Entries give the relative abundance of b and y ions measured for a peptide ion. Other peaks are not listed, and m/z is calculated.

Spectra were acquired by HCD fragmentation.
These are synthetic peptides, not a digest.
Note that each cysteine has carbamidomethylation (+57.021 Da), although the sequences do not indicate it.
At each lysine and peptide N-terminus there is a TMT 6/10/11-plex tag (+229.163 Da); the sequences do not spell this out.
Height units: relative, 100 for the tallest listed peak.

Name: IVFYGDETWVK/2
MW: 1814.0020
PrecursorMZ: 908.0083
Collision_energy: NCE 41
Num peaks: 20
343.254 100 b1
376.276 72 y1
442.323 70 b2
475.344 29 y2
589.391 39 b3
661.423 17 y3
752.454 12 b4
762.471 11 y4
809.476 5 b5
891.514 9 y5
924.503 22 b6
1006.541 3 y6
1053.545 11 b7
1063.562 7 y7
1154.593 8 b8
1226.625 4 y8
1340.672 1 b9
1373.694 3 y9
1439.741 1 b10
1472.762 2 y10

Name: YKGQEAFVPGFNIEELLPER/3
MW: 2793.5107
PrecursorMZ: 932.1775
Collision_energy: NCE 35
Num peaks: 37
175.119 9 y1
375.749 2 b2 2+
393.234 2 b1
401.214 16 y3
404.260 1 b3 2+
468.289 8 b4 2+
514.298 7 y4
532.811 46 b5 2+
568.329 83 b6 2+
627.382 14 y5
641.863 99 b7 2+
691.398 46 b8 2+
707.372 8 y12 2+
750.491 3 b2
756.425 13 y6
768.435 3 b10 2+
807.513 1 b3
841.969 1 b11 2+
885.468 19 y7
898.990 4 b12 2+
935.571 2 b4
955.532 1 b13 2+
998.552 9 y8
1064.614 7 b5
1084.575 2 b15 2+
1112.595 11 y9
1135.651 14 b6
1197.659 1 b17 2+
1201.650 1 y19 2+
1259.663 6 y10
1282.720 23 b7
1316.684 16 y11
1381.788 17 b8
1413.737 100 y12
1512.806 7 y13
1659.874 4 y14
1730.911 2 y15

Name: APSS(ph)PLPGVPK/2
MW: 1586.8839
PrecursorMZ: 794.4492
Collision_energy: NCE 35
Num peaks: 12
301.207 52 b1
363.739 6 y5 2+
376.276 17 y1
398.260 5 b2
473.328 100 y2
485.292 4 b3
572.397 2 y3
629.418 2 y4
726.471 49 y5
862.427 3 b6
936.608 9 y7
1115.570 2 b9

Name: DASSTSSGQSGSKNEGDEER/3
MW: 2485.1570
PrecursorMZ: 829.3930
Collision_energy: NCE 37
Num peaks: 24
175.119 85 y1
304.162 98 y2
345.197 77 b1
416.234 30 b2
433.204 100 y3
503.266 17 b3
590.298 25 b4
605.253 51 y5
691.346 21 b5
718.844 21 y11 2+
734.295 18 y6
778.378 22 b6
811.384 20 y13 2+
848.338 15 y7
865.410 16 b7
876.942 20 b14 2+
922.432 14 b8
941.463 23 b15 2+
1027.487 75 b17 2+
1035.972 19 y18 2+
1050.490 18 b9
1071.491 63 y19 2+
1092.009 34 b18 2+
1156.530 41 b19 2+

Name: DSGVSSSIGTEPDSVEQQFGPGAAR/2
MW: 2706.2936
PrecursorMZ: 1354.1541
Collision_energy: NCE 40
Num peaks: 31
175.119 42 y1
246.156 7 y2
317.193 6 y3
345.197 89 b1
374.215 5 y4
432.229 36 b2
471.267 28 y5
489.251 100 b3
528.289 36 y6
588.319 72 b4
675.357 70 y7
762.383 38 b6
803.416 18 y8
849.415 52 b7
931.474 32 y9
962.499 20 b8
1019.521 19 b9
1060.517 12 y10
1120.568 11 b10
1159.585 5 y11
1246.617 70 y12
1249.611 17 b11
1361.644 3 y13
1458.697 36 y14
1461.691 5 b13
1548.723 2 b14
1587.740 3 y15
1688.787 3 y16
1745.809 12 y17
1858.893 2 y18
1945.925 2 y19

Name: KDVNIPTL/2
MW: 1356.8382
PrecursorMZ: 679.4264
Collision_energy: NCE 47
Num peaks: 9
132.102 4 y1
233.150 31 y2
330.202 15 y3
458.287 100 b4 2+
514.829 2 b5 2+
587.428 10 b1
702.455 42 b2
801.523 8 b3
915.566 33 b4